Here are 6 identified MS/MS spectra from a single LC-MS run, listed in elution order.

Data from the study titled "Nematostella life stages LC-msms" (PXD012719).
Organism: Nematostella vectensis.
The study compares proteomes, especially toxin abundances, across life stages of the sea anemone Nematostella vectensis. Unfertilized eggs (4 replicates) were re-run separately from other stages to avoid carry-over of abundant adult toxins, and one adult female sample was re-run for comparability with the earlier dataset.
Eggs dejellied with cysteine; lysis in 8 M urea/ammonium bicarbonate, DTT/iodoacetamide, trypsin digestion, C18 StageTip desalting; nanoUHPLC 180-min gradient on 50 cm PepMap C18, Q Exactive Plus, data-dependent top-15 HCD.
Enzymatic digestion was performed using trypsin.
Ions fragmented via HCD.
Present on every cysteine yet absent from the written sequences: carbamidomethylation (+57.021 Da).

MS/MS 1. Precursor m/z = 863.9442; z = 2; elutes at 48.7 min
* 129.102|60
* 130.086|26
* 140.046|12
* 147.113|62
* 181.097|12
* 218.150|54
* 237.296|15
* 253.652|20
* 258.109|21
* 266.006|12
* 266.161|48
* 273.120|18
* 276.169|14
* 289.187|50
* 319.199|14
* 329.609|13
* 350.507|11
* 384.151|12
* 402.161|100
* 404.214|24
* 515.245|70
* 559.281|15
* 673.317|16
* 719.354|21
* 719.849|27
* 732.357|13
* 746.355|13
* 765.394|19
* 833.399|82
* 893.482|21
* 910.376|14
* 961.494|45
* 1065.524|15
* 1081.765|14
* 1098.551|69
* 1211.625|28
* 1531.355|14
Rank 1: SGQEIIHKGDSAVDAAK via the M+1 peak (confidence 0.99)
Molecular formula: C72H120N22O27; Calculated monoisotopic mass: 1724.8693 Da; Bonds covered: 11 of 16; Protein's organism: Nematostella vectensis; Precursor neutral mass: 1725.874 Da (M+1 peak)
Marked peaks:
* 129.102|60 <y1-H2O+>
* 130.086|26 <y1-NH3+>
* 140.046|12 <unknown>
* 147.113|62 <y1+>
* 181.097|12 <unknown>
* 218.150|54 <y2+>
* 237.296|15 <unknown>
* 253.652|20 <unknown>
* 258.109|21 <internal QE>
* 266.006|12 <unknown>
* 266.161|48 <internal HK>
* 273.120|18 <b3+>
* 276.169|14 <unknown>
* 289.187|50 <y3+>
* 319.199|14 <unknown>
* 329.609|13 <unknown>
* 350.507|11 <unknown>
* 384.151|12 <b4-H2O+>
* 402.161|100 <b4+>
* 404.214|24 <y4+>
* 515.245|70 <b5+>
* 559.281|15 <unknown>
* 673.317|16 <unknown>
* 719.354|21 <b14++>
* 719.849|27 <b14++ iso1>
* 732.357|13 <unknown>
* 746.355|13 <b15-NH3++>
* 765.394|19 <b7+>
* 833.399|82 <y9+>
* 893.482|21 <b8+>
* 910.376|14 <unknown>
* 961.494|45 <y10+>
* 1065.524|15 <b10+>
* 1081.765|14 <unknown>
* 1098.551|69 <y11+>
* 1211.625|28 <y12+>
* 1531.355|14 <unknown>

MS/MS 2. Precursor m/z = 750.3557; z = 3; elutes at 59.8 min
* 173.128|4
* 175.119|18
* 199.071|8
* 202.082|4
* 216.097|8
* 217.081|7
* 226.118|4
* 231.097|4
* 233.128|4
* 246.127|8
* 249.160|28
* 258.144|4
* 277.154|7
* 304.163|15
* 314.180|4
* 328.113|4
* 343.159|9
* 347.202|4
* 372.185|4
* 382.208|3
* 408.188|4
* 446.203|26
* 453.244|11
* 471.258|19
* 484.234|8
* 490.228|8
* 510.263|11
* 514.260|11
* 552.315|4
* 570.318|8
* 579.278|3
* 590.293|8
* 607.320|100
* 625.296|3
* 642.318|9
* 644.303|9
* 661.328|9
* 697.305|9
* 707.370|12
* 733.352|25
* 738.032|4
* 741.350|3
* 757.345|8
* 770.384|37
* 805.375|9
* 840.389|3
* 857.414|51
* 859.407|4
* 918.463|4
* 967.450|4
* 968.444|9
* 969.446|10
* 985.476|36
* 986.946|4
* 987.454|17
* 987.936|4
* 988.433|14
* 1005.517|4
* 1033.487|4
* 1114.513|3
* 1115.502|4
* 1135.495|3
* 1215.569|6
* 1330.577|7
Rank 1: YIKNNDGIDTEQSYPYTAR via the M+1 peak (confidence 0.99)
Molecular formula: C98H146N26O35; Calculated monoisotopic mass: 2247.0444 Da; Bonds covered: 12 of 18; Protein's organism: Nematostella vectensis; Precursor neutral mass: 2248.045 Da (M+1 peak)
Marked peaks:
* 173.128|4 <unknown>
* 175.119|18 <y1+>
* 199.071|8 <internal DT-H2O>
* 202.082|4 <unknown>
* 216.097|8 <internal QS>
* 217.081|7 <internal DT>
* 226.118|4 <unknown>
* 231.097|4 <internal TE>
* 233.128|4 <unknown>
* 246.127|8 <unknown>
* 249.160|28 <a2+>
* 258.144|4 <unknown>
* 277.154|7 <b2+>
* 304.163|15 <y5++>
* 314.180|4 <unknown>
* 328.113|4 <unknown>
* 343.159|9 <unknown>
* 347.202|4 <y3+>
* 372.185|4 <unknown>
* 382.208|3 <unknown>
* 408.188|4 <unknown>
* 446.203|26 <unknown>
* 453.244|11 <unknown>
* 471.258|19 <unknown>
* 484.234|8 <y8-H2O++>
* 490.228|8 <unknown>
* 510.263|11 <y4+>
* 514.260|11 <unknown>
* 552.315|4 <unknown>
* 570.318|8 <unknown>
* 579.278|3 <unknown>
* 590.293|8 <y5-NH3+>
* 607.320|100 <y5+>
* 625.296|3 <unknown>
* 642.318|9 <unknown>
* 644.303|9 <unknown>
* 661.328|9 <unknown>
* 697.305|9 <unknown>
* 707.370|12 <unknown>
* 733.352|25 <unknown>
* 738.032|4 <unknown>
* 741.350|3 <unknown>
* 757.345|8 <unknown>
* 770.384|37 <y6+>
* 805.375|9 <b7+>
* 840.389|3 <y7-NH3+>
* 857.414|51 <y7+>
* 859.407|4 <unknown>
* 918.463|4 <b8+>
* 967.450|4 <y8-H2O+>
* 968.444|9 <y8-NH3+>
* 969.446|10 <y8-NH3+ iso1>
* 985.476|36 <y8+>
* 986.946|4 <unknown>
* 987.454|17 <unknown>
* 987.936|4 <unknown>
* 988.433|14 <unknown>
* 1005.517|4 <unknown>
* 1033.487|4 <b9+>
* 1114.513|3 <y9+>
* 1115.502|4 <unknown>
* 1135.495|3 <unknown>
* 1215.569|6 <y10+>
* 1330.577|7 <y11+>

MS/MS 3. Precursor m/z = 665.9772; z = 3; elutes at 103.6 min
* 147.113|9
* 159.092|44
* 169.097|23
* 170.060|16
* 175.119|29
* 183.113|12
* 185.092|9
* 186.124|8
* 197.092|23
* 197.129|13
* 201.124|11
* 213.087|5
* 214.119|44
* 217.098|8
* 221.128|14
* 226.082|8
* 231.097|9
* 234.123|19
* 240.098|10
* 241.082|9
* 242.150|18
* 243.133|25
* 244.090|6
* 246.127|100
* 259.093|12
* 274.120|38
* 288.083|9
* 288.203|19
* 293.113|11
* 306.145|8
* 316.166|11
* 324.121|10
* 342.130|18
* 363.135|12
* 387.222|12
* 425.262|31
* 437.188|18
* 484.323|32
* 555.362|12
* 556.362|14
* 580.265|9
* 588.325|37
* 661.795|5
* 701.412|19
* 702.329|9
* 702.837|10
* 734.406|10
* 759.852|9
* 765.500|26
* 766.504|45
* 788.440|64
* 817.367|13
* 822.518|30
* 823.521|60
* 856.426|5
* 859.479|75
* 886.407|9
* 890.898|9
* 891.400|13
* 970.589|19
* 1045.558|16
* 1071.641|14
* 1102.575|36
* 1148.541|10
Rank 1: VNFDDGDEGWASLYHIR via the M+2 peak (confidence 0.99)
Molecular formula: C89H124N24O29; Calculated monoisotopic mass: 1992.8966 Da; Bonds covered: 12 of 16; Precursor neutral mass: 1994.910 Da (M+2 peak)
Marked peaks:
* 147.113|9 <unknown>
* 159.092|44 <W immonium>
* 169.097|23 <unknown>
* 170.060|16 <unknown>
* 175.119|29 <y1+>
* 183.113|12 <unknown>
* 185.092|9 <unknown>
* 186.124|8 <a2+>
* 197.092|23 <b2-NH3+>
* 197.129|13 <unknown>
* 201.124|11 <unknown>
* 213.087|5 <unknown>
* 214.119|44 <b2+>
* 217.098|8 <unknown>
* 221.128|14 <unknown>
* 226.082|8 <unknown>
* 231.097|9 <unknown>
* 234.123|19 <unknown>
* 240.098|10 <unknown>
* 241.082|9 <unknown>
* 242.150|18 <unknown>
* 243.133|25 <unknown>
* 244.090|6 <unknown>
* 246.127|100 <unknown>
* 259.093|12 <unknown>
* 274.120|38 <unknown>
* 288.083|9 <internal DDG>
* 288.203|19 <y2+>
* 293.113|11 <unknown>
* 306.145|8 <unknown>
* 316.166|11 <unknown>
* 324.121|10 <unknown>
* 342.130|18 <unknown>
* 363.135|12 <unknown>
* 387.222|12 <unknown>
* 425.262|31 <y3+>
* 437.188|18 <unknown>
* 484.323|32 <unknown>
* 555.362|12 <unknown>
* 556.362|14 <unknown>
* 580.265|9 <unknown>
* 588.325|37 <y4+>
* 661.795|5 <unknown>
* 701.412|19 <y5+>
* 702.329|9 <unknown>
* 702.837|10 <unknown>
* 734.406|10 <unknown>
* 759.852|9 <y13++>
* 765.500|26 <unknown>
* 766.504|45 <unknown>
* 788.440|64 <y6+>
* 817.367|13 <y14++>
* 822.518|30 <unknown>
* 823.521|60 <unknown>
* 856.426|5 <unknown>
* 859.479|75 <y7+>
* 886.407|9 <unknown>
* 890.898|9 <y15++>
* 891.400|13 <y15++ iso1>
* 970.589|19 <unknown>
* 1045.558|16 <y8+>
* 1071.641|14 <unknown>
* 1102.575|36 <y9+>
* 1148.541|10 <unknown>

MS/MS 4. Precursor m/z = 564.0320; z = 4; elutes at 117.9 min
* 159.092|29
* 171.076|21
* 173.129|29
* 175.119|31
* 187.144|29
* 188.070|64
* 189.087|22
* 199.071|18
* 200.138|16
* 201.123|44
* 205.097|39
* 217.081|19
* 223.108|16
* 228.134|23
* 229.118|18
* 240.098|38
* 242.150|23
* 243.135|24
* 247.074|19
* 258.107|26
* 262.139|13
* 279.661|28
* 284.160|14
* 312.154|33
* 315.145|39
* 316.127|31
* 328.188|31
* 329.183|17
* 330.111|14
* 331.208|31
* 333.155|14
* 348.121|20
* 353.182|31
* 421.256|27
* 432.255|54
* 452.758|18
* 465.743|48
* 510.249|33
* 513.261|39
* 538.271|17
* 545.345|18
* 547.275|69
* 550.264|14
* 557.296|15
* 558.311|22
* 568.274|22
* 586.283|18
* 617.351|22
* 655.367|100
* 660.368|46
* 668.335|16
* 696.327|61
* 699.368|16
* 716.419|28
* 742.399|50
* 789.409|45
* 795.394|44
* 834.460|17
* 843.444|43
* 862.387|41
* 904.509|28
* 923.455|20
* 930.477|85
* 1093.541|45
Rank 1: EQLQSLMDTLYSTSPHFVR via the M+1 peak (confidence 0.99)
Molecular formula: C99H154N26O32S; Calculated monoisotopic mass: 2251.0943 Da; Bonds covered: 11 of 18; Protein's organism: Nematostella vectensis; Precursor neutral mass: 2252.099 Da (M+1 peak)
Marked peaks:
* 159.092|29 <unknown>
* 171.076|21 <unknown>
* 173.129|29 <unknown>
* 175.119|31 <y1+>
* 187.144|29 <unknown>
* 188.070|64 <unknown>
* 189.087|22 <unknown>
* 199.071|18 <unknown>
* 200.138|16 <unknown>
* 201.123|44 <unknown>
* 205.097|39 <unknown>
* 217.081|19 <unknown>
* 223.108|16 <unknown>
* 228.134|23 <unknown>
* 229.118|18 <unknown>
* 240.098|38 <b2-H2O+>
* 242.150|23 <unknown>
* 243.135|24 <unknown>
* 247.074|19 <unknown>
* 258.107|26 <b2+>
* 262.139|13 <unknown>
* 279.661|28 <y4++>
* 284.160|14 <unknown>
* 312.154|33 <unknown>
* 315.145|39 <unknown>
* 316.127|31 <unknown>
* 328.188|31 <y5++>
* 329.183|17 <internal LQS>
* 330.111|14 <internal MDT-H2O>
* 331.208|31 <unknown>
* 333.155|14 <unknown>
* 348.121|20 <internal MDT>
* 353.182|31 <b3-H2O+>
* 421.256|27 <y3+>
* 432.255|54 <unknown>
* 452.758|18 <unknown>
* 465.743|48 <y8++>
* 510.249|33 <unknown>
* 513.261|39 <unknown>
* 538.271|17 <y9-H2O++>
* 545.345|18 <unknown>
* 547.275|69 <y9++>
* 550.264|14 <unknown>
* 557.296|15 <unknown>
* 558.311|22 <y4+>
* 568.274|22 <b5-H2O+>
* 586.283|18 <b5+>
* 617.351|22 <unknown>
* 655.367|100 <y5+>
* 660.368|46 <unknown>
* 668.335|16 <unknown>
* 696.327|61 <unknown>
* 699.368|16 <b6+>
* 716.419|28 <unknown>
* 742.399|50 <y6+>
* 789.409|45 <unknown>
* 795.394|44 <unknown>
* 834.460|17 <unknown>
* 843.444|43 <y7+>
* 862.387|41 <unknown>
* 904.509|28 <unknown>
* 923.455|20 <unknown>
* 930.477|85 <y8+>
* 1093.541|45 <y9+>

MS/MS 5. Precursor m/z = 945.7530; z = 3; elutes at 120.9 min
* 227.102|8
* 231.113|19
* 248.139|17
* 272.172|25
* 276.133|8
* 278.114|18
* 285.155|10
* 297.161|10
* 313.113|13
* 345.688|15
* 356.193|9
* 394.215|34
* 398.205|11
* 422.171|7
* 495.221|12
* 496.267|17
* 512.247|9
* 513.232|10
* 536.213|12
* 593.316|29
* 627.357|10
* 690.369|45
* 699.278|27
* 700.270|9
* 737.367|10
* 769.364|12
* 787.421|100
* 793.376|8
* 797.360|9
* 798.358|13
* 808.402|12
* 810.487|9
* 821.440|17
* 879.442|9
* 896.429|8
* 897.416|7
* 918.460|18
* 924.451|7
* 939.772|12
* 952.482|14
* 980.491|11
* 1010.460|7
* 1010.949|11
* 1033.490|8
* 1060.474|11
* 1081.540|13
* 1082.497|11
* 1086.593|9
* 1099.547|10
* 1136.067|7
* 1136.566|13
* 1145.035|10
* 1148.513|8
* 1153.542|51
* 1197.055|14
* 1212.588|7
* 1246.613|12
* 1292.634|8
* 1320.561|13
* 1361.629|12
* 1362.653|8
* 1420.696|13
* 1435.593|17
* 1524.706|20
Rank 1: QFYNYVVADWLDGDDDMPPPPHSR via the M+1 peak (confidence 0.90)
Molecular formula: C128H176N32O40S; Calculated monoisotopic mass: 2833.2442 Da; Bonds covered: 10 of 23; Protein's organism: Nematostella vectensis; Precursor neutral mass: 2834.237 Da (M+1 peak)
Marked peaks:
* 227.102|8 <unknown>
* 231.113|19 <unknown>
* 248.139|17 <a2+>
* 272.172|25 <unknown>
* 276.133|8 <b2+>
* 278.114|18 <internal YN>
* 285.155|10 <unknown>
* 297.161|10 <y5++>
* 313.113|13 <unknown>
* 345.688|15 <y6++>
* 356.193|9 <unknown>
* 394.215|34 <y7++>
* 398.205|11 <unknown>
* 422.171|7 <b3-NH3+>
* 495.221|12 <unknown>
* 496.267|17 <y4+>
* 512.247|9 <unknown>
* 513.232|10 <unknown>
* 536.213|12 <b4-NH3+>
* 593.316|29 <y5+>
* 627.357|10 <unknown>
* 690.369|45 <y6+>
* 699.278|27 <b5-NH3+>
* 700.270|9 <unknown>
* 737.367|10 <unknown>
* 769.364|12 <unknown>
* 787.421|100 <y7+>
* 793.376|8 <unknown>
* 797.360|9 <b6-H2O+>
* 798.358|13 <b6-H2O+ iso1>
* 808.402|12 <unknown>
* 810.487|9 <unknown>
* 821.440|17 <unknown>
* 879.442|9 <unknown>
* 896.429|8 <b7-H2O+>
* 897.416|7 <b7-NH3+>
* 918.460|18 <y8+>
* 924.451|7 <unknown>
* 939.772|12 <unknown>
* 952.482|14 <unknown>
* 980.491|11 <unknown>
* 1010.460|7 <unknown>
* 1010.949|11 <unknown>
* 1033.490|8 <y9+>
* 1060.474|11 <unknown>
* 1081.540|13 <unknown>
* 1082.497|11 <b9-H2O+>
* 1086.593|9 <unknown>
* 1099.547|10 <unknown>
* 1136.067|7 <unknown>
* 1136.566|13 <unknown>
* 1145.035|10 <unknown>
* 1148.513|8 <y10+>
* 1153.542|51 <unknown>
* 1197.055|14 <unknown>
* 1212.588|7 <unknown>
* 1246.613|12 <unknown>
* 1292.634|8 <unknown>
* 1320.561|13 <y12+>
* 1361.629|12 <unknown>
* 1362.653|8 <unknown>
* 1420.696|13 <unknown>
* 1435.593|17 <y13+>
* 1524.706|20 <unknown>

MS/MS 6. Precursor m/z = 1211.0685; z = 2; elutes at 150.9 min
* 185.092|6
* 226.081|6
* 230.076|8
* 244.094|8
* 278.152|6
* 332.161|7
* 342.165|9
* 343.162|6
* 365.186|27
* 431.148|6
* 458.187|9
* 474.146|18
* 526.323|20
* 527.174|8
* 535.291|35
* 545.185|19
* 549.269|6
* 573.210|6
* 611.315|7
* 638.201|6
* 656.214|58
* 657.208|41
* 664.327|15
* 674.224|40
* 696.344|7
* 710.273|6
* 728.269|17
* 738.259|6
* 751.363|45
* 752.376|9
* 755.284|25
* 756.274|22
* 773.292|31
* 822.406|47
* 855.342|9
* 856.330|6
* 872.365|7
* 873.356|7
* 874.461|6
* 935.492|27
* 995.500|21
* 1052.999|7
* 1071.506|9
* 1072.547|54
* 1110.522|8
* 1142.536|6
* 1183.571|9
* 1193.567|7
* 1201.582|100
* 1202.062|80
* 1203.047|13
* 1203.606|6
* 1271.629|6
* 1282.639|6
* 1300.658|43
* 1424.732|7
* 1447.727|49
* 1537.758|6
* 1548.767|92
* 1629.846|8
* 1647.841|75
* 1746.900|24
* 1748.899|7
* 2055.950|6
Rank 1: EADDNEVVTFVEHLASEGLSMK via the M+1 peak (confidence 0.99)
Molecular formula: C103H162N26O39S; Calculated monoisotopic mass: 2419.1213 Da; Bonds covered: 18 of 21; Protein's organism: Nematostella vectensis; Precursor neutral mass: 2420.122 Da (M+1 peak)
Marked peaks:
* 185.092|6 <unknown>
* 226.081|6 <internal NE-H2O>
* 230.076|8 <internal DN>
* 244.094|8 <internal NE>
* 278.152|6 <y2+>
* 332.161|7 <unknown>
* 342.165|9 <unknown>
* 343.162|6 <internal NEV>
* 365.186|27 <y3+>
* 431.148|6 <b4+>
* 458.187|9 <internal DNEV>
* 474.146|18 <internal DDNE>
* 526.323|20 <unknown>
* 527.174|8 <b5-H2O+>
* 535.291|35 <y5+>
* 545.185|19 <b5+>
* 549.269|6 <unknown>
* 573.210|6 <unknown>
* 611.315|7 <unknown>
* 638.201|6 <unknown>
* 656.214|58 <b6-H2O+>
* 657.208|41 <b6-NH3+>
* 664.327|15 <y6+>
* 674.224|40 <b6+>
* 696.344|7 <unknown>
* 710.273|6 <unknown>
* 728.269|17 <unknown>
* 738.259|6 <unknown>
* 751.363|45 <y7+>
* 752.376|9 <unknown>
* 755.284|25 <b7-H2O+>
* 756.274|22 <b7-NH3+>
* 773.292|31 <b7+>
* 822.406|47 <y8+>
* 855.342|9 <b8-NH3+>
* 856.330|6 <unknown>
* 872.365|7 <b8+>
* 873.356|7 <unknown>
* 874.461|6 <unknown>
* 935.492|27 <y9+>
* 995.500|21 <y18++>
* 1052.999|7 <y19++>
* 1071.506|9 <unknown>
* 1072.547|54 <y10+>
* 1110.522|8 <y20++>
* 1142.536|6 <unknown>
* 1183.571|9 <y11-H2O+>
* 1193.567|7 <unknown>
* 1201.582|100 <y11+>
* 1202.062|80 <precursor-NH3++>
* 1203.047|13 <unknown>
* 1203.606|6 <unknown>
* 1271.629|6 <unknown>
* 1282.639|6 <y12-H2O+>
* 1300.658|43 <y12+>
* 1424.732|7 <unknown>
* 1447.727|49 <y13+>
* 1537.758|6 <unknown>
* 1548.767|92 <y14+>
* 1629.846|8 <y15-H2O+>
* 1647.841|75 <y15+>
* 1746.900|24 <y16+>
* 1748.899|7 <unknown>
* 2055.950|6 <b19+>